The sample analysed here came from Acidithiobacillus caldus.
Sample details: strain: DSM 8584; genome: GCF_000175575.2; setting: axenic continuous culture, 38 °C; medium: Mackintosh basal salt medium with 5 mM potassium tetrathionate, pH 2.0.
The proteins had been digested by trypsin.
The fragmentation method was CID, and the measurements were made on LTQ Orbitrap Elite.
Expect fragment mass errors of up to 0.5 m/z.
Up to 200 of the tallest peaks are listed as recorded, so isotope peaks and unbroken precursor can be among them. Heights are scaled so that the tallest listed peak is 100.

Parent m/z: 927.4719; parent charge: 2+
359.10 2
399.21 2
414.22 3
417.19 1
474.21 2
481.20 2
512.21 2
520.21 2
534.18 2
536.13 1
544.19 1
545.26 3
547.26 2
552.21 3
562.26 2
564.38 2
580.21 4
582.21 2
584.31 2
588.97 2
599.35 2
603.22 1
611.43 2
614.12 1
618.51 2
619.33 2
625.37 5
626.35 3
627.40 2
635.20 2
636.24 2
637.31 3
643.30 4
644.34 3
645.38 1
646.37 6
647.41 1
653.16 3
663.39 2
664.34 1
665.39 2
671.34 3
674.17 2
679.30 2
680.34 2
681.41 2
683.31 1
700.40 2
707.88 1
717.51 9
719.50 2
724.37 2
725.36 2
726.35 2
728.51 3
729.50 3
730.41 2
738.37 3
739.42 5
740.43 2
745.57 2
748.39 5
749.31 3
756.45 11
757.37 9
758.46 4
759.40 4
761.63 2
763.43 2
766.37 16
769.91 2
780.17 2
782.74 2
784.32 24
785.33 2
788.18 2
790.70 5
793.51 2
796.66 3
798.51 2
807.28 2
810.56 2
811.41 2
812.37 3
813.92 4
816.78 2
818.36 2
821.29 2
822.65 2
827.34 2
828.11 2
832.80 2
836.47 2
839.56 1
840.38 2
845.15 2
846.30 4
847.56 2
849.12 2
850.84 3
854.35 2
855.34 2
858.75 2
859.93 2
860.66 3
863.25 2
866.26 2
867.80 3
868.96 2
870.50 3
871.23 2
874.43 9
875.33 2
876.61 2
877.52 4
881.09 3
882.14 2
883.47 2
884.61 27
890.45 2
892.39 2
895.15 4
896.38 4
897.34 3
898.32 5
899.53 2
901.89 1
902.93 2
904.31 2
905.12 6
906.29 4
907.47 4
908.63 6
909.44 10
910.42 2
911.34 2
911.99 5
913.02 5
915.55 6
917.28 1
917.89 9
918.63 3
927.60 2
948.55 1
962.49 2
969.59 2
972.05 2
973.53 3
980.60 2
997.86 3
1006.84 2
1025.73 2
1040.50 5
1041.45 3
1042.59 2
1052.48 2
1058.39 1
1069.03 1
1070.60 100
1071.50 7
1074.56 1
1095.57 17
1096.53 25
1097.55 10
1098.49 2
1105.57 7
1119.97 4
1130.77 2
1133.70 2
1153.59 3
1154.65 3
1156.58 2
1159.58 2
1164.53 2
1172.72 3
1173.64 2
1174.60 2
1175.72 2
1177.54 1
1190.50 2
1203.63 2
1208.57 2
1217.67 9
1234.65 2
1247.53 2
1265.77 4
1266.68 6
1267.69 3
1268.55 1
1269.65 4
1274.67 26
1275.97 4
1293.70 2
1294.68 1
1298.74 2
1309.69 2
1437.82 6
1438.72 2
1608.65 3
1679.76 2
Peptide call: LSDTYGFPVDLTADIAR [99%]
Modified residues: none
Elemental formula: C83H128N20O28
Calculated mass: 1852.9207 Da
Precursor error: +4.6 ppm
Bonds covered: 10 of 16
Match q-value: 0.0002
Precursor neutral mass: 1852.929 Da
Fragment annotation:
ion	m/z
y4	474.21
y5	545.26
y6	646.37
y7	759.40
y8	874.43
y9	973.53
y10	1070.60
y11	1217.67
y12	1274.67
y13	1437.82
b5	580.21
b6	637.31
b7	784.32
b9	980.60
b10	1095.57
b11	1208.57
b7-18	766.37
b9-18	962.49
b11-18	1190.50
a5	552.21
a7	756.45
y6 isotope	647.41
b7 isotope	785.33
y8 isotope	875.33
y10 isotope	1071.50
y13 isotope	1438.72